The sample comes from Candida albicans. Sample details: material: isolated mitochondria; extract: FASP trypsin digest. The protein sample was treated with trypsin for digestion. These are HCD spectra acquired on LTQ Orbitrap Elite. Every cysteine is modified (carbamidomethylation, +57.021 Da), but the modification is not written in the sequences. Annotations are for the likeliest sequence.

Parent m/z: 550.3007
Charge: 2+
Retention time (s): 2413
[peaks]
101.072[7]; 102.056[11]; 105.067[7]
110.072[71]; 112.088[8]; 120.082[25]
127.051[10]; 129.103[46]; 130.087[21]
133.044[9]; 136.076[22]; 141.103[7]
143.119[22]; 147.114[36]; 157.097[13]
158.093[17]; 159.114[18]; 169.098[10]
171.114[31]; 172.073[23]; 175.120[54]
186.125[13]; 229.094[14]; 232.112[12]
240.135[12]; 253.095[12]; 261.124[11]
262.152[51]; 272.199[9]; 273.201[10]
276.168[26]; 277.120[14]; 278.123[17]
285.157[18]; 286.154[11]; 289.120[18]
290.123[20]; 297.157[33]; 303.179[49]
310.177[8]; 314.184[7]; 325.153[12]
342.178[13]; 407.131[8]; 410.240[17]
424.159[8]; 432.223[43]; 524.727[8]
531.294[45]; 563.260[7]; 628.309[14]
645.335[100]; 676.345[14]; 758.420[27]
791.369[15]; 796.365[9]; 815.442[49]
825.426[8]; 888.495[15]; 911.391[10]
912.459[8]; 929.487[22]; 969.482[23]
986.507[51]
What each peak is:
- 175.120: y1 +R
- 303.179: y2 +Q
- 432.223: y3 +E
- 531.294: y4 +V
- 645.335: y5 +N
- 758.420: y6 +L
- 815.442: y7 +G
- 929.487: y8 +N
- 986.507: y9 +G
- 171.114: b2 +LG
- 285.157: b3 +N
- 342.178: b4 +G
- 158.093: y1-NH3
- 286.154: y2-NH3
- 628.309: y5-NH3
- 912.459: y8-NH3
- 969.482: y9-NH3
- 325.153: b4-NH3
- 143.119: a2
- 314.184: a4
- 172.073: GN internal
- 229.094: GNG internal
- 101.072: Imm-Q
- 102.056: Imm-E
- 112.088: Imm-R-NH3
Hits:
1. LGNGLNVEQR - near certain
Calculated mass: 1098.5782 Da; Intensity explained: 50%; Backbone bonds with an ion: 9 of 9; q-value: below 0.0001; Organism: Candida albicans; Measured neutral mass: 1098.587 Da